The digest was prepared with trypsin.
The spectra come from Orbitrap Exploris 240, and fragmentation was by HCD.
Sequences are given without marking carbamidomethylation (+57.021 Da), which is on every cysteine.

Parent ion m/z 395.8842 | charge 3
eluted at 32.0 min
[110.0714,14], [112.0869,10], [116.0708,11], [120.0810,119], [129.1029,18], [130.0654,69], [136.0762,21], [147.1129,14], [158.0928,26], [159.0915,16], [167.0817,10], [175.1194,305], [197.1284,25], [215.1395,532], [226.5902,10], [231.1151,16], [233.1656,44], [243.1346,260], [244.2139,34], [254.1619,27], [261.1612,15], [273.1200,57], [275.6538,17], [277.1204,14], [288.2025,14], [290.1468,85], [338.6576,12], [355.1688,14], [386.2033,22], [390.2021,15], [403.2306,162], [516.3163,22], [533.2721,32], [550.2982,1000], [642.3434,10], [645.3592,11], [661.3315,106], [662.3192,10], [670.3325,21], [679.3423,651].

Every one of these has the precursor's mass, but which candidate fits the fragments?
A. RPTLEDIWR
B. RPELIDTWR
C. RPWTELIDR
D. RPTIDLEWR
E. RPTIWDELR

Answer: C, RPWTELIDR. Count of matched b and y ions: 2 for A, 2 for B, 7 for C, 2 for D and 3 for E.

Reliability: very high
Fragment annotation: [(175.1194, "y1"), (290.1468, "y2"), (403.2306, "y3"), (516.3163, "y4"), (645.3592, "y5"), (254.1619, "b2"), (670.3325, "b5"), (158.0928, "y1-NH3"), (273.1200, "y2-NH3"), (386.2033, "y3-NH3"), (112.0869, "immonium R-NH3"), (159.0915, "immonium W")]